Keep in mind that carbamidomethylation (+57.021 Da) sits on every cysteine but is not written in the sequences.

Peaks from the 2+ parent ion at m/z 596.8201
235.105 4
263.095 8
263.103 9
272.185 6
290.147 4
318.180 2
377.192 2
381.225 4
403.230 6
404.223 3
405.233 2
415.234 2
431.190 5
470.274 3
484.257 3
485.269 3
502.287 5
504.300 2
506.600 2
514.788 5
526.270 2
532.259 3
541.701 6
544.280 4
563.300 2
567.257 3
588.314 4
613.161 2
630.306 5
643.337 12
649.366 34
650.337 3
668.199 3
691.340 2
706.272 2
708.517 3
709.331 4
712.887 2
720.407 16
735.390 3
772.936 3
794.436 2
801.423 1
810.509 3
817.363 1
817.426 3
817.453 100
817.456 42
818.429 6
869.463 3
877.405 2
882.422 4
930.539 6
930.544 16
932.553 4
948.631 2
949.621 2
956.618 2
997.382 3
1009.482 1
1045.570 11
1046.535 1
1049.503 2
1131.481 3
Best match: FDLPAFVLDR
How sure: firm
Alternatives: none found
Chemical formula: C57H85N13O15
Theoretical neutral mass: 1191.6288 Da
Precursor error: -2.6 ppm
Matched intensity: 36%
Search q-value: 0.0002
Protein: Purine nucleoside phosphorylase (CCNA_00523, A0A0H3C4W1)
Taxon: Caulobacter vibrioides
Fragment assignments:
235.105 4 a(2)
263.095 8 ?
263.103 9 b(2)
272.185 6 ?
290.147 4 y(2)
318.180 2 int. AFV
377.192 2 ?
381.225 4 ?
403.230 6 y(3)
404.223 3 ?
405.233 2 ?
415.234 2 int. PAFV
431.190 5 ?
470.274 3 ?
484.257 3 ?
485.269 3 y(4)-NH3
502.287 5 ?
504.300 2 ?
506.600 2 ?
514.788 5 ?
526.270 2 b(5)-H2O
532.259 3 ?
541.701 6 ?
544.280 4 b(5)
563.300 2 ?
567.257 3 ?
588.314 4 prec-NH3^2
613.161 2 ?
630.306 5 ?
643.337 12 ?
649.366 34 y(5)
650.337 3 ?
668.199 3 ?
691.340 2 b(6)
706.272 2 ?
708.517 3 ?
709.331 4 ?
712.887 2 ?
720.407 16 y(6)
735.390 3 ?
772.936 3 ?
794.436 2 ?
801.423 1 ?
810.509 3 ?
817.363 1 ?
817.426 3 ?
817.453 100 ?
817.456 42 y(7)
818.429 6 ?
869.463 3 ?
877.405 2 ?
882.422 4 ?
930.539 6 y(8)
930.544 16 ?
932.553 4 ?
948.631 2 ?
949.621 2 ?
956.618 2 ?
997.382 3 ?
1009.482 1 ?
1045.570 11 y(9)
1046.535 1 ?
1049.503 2 ?
1131.481 3 ?

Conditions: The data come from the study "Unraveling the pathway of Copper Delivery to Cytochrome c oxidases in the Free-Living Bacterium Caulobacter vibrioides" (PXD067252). The origin of the sample is Caulobacter vibrioides NA1000. Conditions of this sample: strain: NA1000; material: whole cells. enzyme=trypsin. Instrument for these spectra: timsTOF Pro.